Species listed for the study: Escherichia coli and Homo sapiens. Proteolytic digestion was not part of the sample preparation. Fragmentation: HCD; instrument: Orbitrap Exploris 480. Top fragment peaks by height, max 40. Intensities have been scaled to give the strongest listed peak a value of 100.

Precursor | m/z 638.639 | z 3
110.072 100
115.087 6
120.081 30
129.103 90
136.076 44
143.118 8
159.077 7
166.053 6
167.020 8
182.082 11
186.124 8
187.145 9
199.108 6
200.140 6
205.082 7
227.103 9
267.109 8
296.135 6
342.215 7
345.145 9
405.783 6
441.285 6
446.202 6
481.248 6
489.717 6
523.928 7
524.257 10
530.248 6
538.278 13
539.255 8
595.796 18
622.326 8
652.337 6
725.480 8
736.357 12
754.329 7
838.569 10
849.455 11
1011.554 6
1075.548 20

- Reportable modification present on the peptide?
  None to report.

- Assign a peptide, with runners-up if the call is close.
  - TGHDITEHSVLIHEYY: firm

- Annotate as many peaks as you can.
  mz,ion
110.072,imm. H
136.076,imm. Y
159.077,b2
182.082,y1
267.109,internal EH
296.135,b3
345.145,y2
446.202,b8++
489.717,b9++
530.248,b10-H2O++
539.255,b10++
595.796,b11++
652.337,b12++
754.329,b7
Probably mixed in: AAKAVGKVIPELNGKLTGM[+15.9949], 3+, precursor 638.37. Ions: y1 166.053, b4 342.215, b5 441.285, y6 622.326, y8 849.455, y10 1075.548